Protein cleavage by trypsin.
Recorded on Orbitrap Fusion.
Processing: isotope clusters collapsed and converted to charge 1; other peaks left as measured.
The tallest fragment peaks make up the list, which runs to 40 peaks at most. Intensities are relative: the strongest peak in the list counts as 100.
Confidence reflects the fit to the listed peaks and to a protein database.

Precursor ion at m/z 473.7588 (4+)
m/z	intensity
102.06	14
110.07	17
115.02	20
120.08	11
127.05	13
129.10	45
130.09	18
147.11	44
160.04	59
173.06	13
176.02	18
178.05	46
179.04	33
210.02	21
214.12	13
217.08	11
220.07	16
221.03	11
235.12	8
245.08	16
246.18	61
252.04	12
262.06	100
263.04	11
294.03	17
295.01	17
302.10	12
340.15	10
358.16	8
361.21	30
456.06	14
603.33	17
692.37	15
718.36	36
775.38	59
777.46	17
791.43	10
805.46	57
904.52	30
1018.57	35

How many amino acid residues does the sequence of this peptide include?
Number of residues: 17.

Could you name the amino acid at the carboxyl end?
K = lysine.

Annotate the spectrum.
y1 +K at 147.11 | y2 +V at 246.18 | y3 +D at 361.21 | y5 +EI at 603.33 | y6 +D at 718.36 | y7 +G at 775.38 | b6 at 692.37 | b7 +I at 805.46 | b8 +V at 904.52 | b9 +N at 1018.57 | y1-H2O at 129.10 | y1-NH3 at 130.09 | a7 at 777.46 | int(GD) at 173.06 | int(VN) at 214.12 | int(SE) at 217.08 | int(HP) at 235.12 | int(DE) at 245.08 | int(GDE) at 302.10 | int(DEI-H2O) at 340.15 | int(DEI) at 358.16 | imm. E at 102.06 | imm. H at 110.07

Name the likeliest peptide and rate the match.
{"IKHPSEIVNVGDEIDVK": "99%"}

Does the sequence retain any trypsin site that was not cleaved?
1 left uncut: after K2.

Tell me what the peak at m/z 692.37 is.
Ion b6 is the peak at m/z 692.37: the first 6 residues (IKHPSE), charge 1+.

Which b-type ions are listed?
b6, b7, b8 and b9.

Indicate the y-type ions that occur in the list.
y1, y2, y3, y5, y6 and y7.